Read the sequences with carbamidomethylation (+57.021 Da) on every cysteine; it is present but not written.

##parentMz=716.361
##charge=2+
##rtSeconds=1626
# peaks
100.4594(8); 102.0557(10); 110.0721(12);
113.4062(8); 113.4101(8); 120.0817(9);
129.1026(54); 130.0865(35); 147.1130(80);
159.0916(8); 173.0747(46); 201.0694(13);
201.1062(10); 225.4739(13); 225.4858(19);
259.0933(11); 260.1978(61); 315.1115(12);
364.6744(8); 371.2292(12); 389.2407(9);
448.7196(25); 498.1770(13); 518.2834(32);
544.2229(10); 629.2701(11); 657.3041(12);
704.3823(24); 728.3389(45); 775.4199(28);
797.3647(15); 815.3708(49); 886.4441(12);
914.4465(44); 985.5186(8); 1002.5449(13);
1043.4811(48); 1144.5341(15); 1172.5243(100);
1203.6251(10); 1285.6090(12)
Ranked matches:
1. M[+15.9949]VNS[-18.0106]NLASVEELK [70%]
2. something else [30%]
Marked peaks: b11 1172.5243, y1 147.1130, y2 260.1978, y1-H2O 129.1026, b8 815.3708, b10 1043.4811, b7 728.3389, b9 914.4465, y1-NH3 130.0865, y4 518.2834, y7 775.4199, y6 704.3823, b8-H2O 797.3647, a11 1144.5341, y9 1002.5449, a9 886.4441, y3-H2O 371.2292, b6 657.3041, b12 1285.6090, internal EE 259.0933, imm E 102.0557, b5 544.2229, y3 389.2407, y9-NH3 985.5186

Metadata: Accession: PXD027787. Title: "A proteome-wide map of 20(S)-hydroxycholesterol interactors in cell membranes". The sample derives from Mus musculus. Digestion enzyme: trypsin. The fragmentation method was HCD.